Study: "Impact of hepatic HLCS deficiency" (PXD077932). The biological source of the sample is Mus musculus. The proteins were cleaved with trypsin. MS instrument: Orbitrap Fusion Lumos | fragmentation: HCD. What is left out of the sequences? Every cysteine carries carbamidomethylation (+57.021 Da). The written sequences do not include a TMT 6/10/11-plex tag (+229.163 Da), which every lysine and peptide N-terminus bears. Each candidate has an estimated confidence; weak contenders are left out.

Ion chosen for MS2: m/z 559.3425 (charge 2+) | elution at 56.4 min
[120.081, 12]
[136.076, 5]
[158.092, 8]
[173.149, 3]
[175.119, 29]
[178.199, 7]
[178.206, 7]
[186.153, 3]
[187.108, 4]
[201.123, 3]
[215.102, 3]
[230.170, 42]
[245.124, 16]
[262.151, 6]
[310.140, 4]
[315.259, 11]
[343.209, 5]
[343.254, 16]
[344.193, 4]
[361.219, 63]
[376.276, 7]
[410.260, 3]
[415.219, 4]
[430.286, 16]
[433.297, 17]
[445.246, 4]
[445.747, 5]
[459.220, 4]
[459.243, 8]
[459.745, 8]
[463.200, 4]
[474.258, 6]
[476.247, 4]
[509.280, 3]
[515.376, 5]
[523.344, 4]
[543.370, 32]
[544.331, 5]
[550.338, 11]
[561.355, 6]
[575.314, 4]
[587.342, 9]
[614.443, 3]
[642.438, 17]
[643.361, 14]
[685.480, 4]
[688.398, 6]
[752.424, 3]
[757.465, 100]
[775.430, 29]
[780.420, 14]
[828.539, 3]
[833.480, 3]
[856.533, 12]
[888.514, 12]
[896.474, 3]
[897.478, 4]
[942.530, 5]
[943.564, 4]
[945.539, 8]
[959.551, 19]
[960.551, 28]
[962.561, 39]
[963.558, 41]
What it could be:
1. LSLVDVSR	0.99
Mods: only the fixed ones | Chemical formula: C46[13C]4H89N12[15N]O15 | Monoisotopic mass: 1116.6706 Da | Mass error: -0.1 ppm | Matched intensity: 59% | Bond coverage: 7 of 7 | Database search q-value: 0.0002 | Stretches of unproven order: none
Interpreted peaks:
[120.081, 12] [unassigned]
[136.076, 5] [unassigned]
[158.092, 8] [y1-NH3]
[173.149, 3] [unassigned]
[175.119, 29] [y1]
[178.199, 7] [unassigned]
[178.206, 7] [unassigned]
[186.153, 3] [unassigned]
[187.108, 4] [internal VS]
[201.123, 3] [internal SL]
[215.102, 3] [internal VD]
[230.170, 42] [whole tag]
[245.124, 16] [y2-NH3]
[262.151, 6] [y2]
[310.140, 4] [unassigned]
[315.259, 11] [a1]
[343.209, 5] [y3-H2O]
[343.254, 16] [b1]
[344.193, 4] [y3-NH3]
[361.219, 63] [y3]
[376.276, 7] [unassigned]
[410.260, 3] [unassigned]
[415.219, 4] [internal SLVD]
[430.286, 16] [b2]
[433.297, 17] [unassigned]
[445.246, 4] [unassigned]
[445.747, 5] [unassigned]
[459.220, 4] [y4-NH3]
[459.243, 8] [unassigned]
[459.745, 8] [unassigned]
[463.200, 4] [unassigned]
[474.258, 6] [unassigned]
[476.247, 4] [y4]
[509.280, 3] [unassigned]
[515.376, 5] [a3]
[523.344, 4] [unassigned]
[543.370, 32] [b3]
[544.331, 5] [unassigned]
[550.338, 11] [prec-H2O 2+]
[561.355, 6] [unassigned]
[575.314, 4] [y5]
[587.342, 9] [unassigned]
[614.443, 3] [a4]
[642.438, 17] [b4]
[643.361, 14] [unassigned]
[685.480, 4] [unassigned]
[688.398, 6] [y6]
[752.424, 3] [unassigned]
[757.465, 100] [b5]
[775.430, 29] [y7]
[780.420, 14] [unassigned]
[828.539, 3] [a6]
[833.480, 3] [unassigned]
[856.533, 12] [b6]
[888.514, 12] [unassigned]
[896.474, 3] [unassigned]
[897.478, 4] [unassigned]
[942.530, 5] [unassigned]
[943.564, 4] [b7]
[945.539, 8] [unassigned]
[959.551, 19] [unassigned]
[960.551, 28] [unassigned]
[962.561, 39] [unassigned]
[963.558, 41] [unassigned]